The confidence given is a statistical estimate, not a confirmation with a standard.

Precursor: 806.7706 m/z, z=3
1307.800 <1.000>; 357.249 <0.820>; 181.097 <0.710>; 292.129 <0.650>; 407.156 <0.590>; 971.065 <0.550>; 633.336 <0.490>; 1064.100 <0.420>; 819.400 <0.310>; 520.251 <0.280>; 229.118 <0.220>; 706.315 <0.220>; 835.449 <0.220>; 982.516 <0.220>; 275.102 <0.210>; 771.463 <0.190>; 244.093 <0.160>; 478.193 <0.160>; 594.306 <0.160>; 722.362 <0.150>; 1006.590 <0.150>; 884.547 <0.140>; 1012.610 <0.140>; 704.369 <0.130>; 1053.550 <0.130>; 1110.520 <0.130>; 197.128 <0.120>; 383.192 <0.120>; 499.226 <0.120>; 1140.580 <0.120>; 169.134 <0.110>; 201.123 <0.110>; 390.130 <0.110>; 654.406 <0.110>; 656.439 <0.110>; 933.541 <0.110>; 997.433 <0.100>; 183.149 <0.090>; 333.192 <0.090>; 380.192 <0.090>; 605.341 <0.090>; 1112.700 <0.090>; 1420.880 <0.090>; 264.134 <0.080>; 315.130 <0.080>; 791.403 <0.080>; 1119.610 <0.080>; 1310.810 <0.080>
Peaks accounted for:
- 357.249: y3
- 656.439: y6
- 771.463: y7
- 884.547: y8
- 1012.610: y9
- 1307.800: y12
- 654.406: y12^2
- 1420.880: y13
- 292.129: b2
- 407.156: b3
- 478.193: b4
- 997.433: b9
- 499.226: b9^2
- 1110.520: b10
- 275.102: b2-NH3
- 390.130: b3-NH3
- 264.134: a2
- 169.134: int(PV-CO)
- 197.128: int(PV)
- 201.123: int(LS)
- 229.118: int(VE)
- 244.093: int(QD)
- 315.130: int(QDA)
- 380.192: int(EHI)
- 383.192: int(PGVE)
- 520.251: int(PGVEH)
- 633.336: int(PGVEHI)
Sequence: YQDAPGVEHIPVVQIDLSVPLK picked at isotope +1
Assignment confidence: possible

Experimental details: The sample was prepared from Mus musculus. The sample: material: brain. Digestion of the proteins employed trypsin. Source instrument: Q Exactive.